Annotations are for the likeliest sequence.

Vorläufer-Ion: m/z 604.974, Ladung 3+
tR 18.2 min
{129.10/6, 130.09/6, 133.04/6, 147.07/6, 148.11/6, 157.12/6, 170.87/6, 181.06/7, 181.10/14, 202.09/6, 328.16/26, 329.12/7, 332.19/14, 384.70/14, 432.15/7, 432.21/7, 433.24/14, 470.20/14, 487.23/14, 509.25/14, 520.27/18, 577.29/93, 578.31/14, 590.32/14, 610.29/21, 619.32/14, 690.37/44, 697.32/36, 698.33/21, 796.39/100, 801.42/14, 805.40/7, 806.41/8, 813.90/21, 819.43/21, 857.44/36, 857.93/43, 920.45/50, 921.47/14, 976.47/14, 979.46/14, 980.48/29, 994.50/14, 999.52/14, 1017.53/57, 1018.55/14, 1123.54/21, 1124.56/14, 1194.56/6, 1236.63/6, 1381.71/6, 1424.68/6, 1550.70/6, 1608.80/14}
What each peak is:
332.19  y3
433.24  y4
520.27  y5
577.29  y6
690.37  y7
819.43  y8
920.45  y9
1017.53  y10
1381.71  y13
813.90  y16++
857.44  y17++
432.21  b5
697.32  b7
796.39  b8
994.50  b10
1123.54  b11
1236.63  b12
805.40  b16++
130.09  y1-NH3
801.42  y8-H2O
999.52  y10-H2O
1608.80  y16-H2O
976.47  b10-H2O
610.29  b12-NH3++
Assignment: VSGSTHQVPTEIGSTQGK
Confidence: almost certain, 99%
Mods: none
Molecular formula: C75H125N23O29
Calculated mass: 1811.9014 Da
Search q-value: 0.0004
From protein: Small ribosomal subunit protein uS7c (rps7, B5LMR7)
Residues: 80-97
Residues whose order the peaks leave open: G3-T5, H6-Q7, G17-K18

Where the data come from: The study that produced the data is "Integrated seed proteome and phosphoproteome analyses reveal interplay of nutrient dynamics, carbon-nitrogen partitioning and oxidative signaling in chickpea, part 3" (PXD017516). Species sampled: Cicer arietinum. enzyme=trypsin. Note that the instrument was TripleTOF 6600.